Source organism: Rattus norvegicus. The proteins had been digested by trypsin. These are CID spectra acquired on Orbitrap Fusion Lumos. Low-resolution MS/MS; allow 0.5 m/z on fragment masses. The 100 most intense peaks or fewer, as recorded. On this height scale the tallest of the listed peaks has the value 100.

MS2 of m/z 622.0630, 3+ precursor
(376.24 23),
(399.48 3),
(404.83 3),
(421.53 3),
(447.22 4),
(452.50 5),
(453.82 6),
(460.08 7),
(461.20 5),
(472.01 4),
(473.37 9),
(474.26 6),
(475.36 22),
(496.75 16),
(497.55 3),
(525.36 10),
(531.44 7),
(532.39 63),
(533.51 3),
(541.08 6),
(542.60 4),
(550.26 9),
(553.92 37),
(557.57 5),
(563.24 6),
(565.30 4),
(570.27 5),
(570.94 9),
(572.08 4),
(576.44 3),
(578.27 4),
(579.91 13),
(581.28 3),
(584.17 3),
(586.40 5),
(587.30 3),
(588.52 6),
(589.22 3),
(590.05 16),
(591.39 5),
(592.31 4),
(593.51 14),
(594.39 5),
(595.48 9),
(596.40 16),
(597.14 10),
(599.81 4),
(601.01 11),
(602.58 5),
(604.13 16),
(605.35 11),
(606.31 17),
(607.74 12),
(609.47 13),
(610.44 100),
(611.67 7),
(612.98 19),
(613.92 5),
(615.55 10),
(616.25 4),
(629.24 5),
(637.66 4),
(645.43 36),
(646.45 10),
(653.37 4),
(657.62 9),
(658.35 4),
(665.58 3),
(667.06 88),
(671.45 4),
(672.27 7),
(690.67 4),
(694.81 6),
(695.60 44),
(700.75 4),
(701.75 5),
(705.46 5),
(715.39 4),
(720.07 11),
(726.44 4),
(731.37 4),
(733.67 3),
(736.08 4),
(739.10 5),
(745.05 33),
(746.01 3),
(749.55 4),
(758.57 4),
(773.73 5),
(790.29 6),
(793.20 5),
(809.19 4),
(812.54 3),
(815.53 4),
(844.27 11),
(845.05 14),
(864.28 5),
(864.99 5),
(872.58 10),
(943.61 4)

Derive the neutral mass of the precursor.
In daltons, 1863.167, from (m/z − 1.00728) × 3.

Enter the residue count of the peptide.
Its length is 14 residues.

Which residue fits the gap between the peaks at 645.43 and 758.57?
The gap is 113.14, which matches leucine or isoleucine (L/I), residue mass 113.08.

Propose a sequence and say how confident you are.
[+229.1629]-LIHQSLAGGIIGVK[+229.1629]
Assignment confidence: almost certain

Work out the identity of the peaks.
376.24: y_1
475.36: y_2
532.39: y_3
645.43: y_4
758.57: y_5
815.53: y_6
872.58: y_7
943.61: y_8
593.51: b_3
496.75: b_7^2
525.36: b_8^2
553.92: b_9^2
610.44: b_10^2
667.06: b_11^2
695.60: b_12^2
745.05: b_13^2
533.51: y_3 M+1
594.39: b_3 M+1
646.45: y_4 M+1

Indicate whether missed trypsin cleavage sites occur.
Missed sites: 0.

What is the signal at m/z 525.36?
The peak at m/z 525.36 is the ion b_8^2, which here means the first 8 residues (LIHQSLAG), charge 2+.